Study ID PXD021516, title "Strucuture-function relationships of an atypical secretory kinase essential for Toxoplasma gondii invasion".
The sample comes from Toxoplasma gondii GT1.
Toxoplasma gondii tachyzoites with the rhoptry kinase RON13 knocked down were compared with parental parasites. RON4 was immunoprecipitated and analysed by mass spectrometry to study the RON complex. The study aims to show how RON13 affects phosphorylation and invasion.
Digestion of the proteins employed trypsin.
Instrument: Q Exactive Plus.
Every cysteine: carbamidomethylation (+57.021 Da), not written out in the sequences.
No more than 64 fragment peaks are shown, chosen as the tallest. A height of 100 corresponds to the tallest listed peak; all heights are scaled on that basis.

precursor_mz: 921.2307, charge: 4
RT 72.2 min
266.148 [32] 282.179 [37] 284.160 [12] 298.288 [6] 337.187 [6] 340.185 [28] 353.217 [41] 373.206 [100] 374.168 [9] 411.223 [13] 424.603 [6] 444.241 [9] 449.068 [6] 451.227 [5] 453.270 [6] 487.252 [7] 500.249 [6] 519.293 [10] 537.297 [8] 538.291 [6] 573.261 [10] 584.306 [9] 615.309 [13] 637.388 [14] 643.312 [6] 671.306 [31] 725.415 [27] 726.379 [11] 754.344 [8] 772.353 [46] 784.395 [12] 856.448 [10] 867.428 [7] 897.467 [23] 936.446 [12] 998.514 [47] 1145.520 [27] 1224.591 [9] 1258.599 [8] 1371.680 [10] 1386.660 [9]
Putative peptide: LLPLEAMETPEFLQLQNEISSSLSTGQPIAAPSVA (low)
Measured neutral mass: 3680.894 Da
Annotation:
* 266.148 = PSV-H2O internal
* 282.179 = PIA internal
* 284.160 = PSV internal
* 340.185 = PLE internal
* 353.217 = PIAA internal
* 373.206 = y(4)
* 374.168 = PEF internal
* 411.223 = PLEA internal
* 444.241 = y(5)
* 453.270 = LPLE internal
* 487.252 = PEFL internal
* 537.297 = PIAAPS internal
* 615.309 = PEFLQ internal
* 637.388 = b(6)
* 671.306 = PLEAME internal
* 725.415 = y(8)
* 897.467 = b(8)
* 998.514 = b(9)
* 1371.680 = b(12)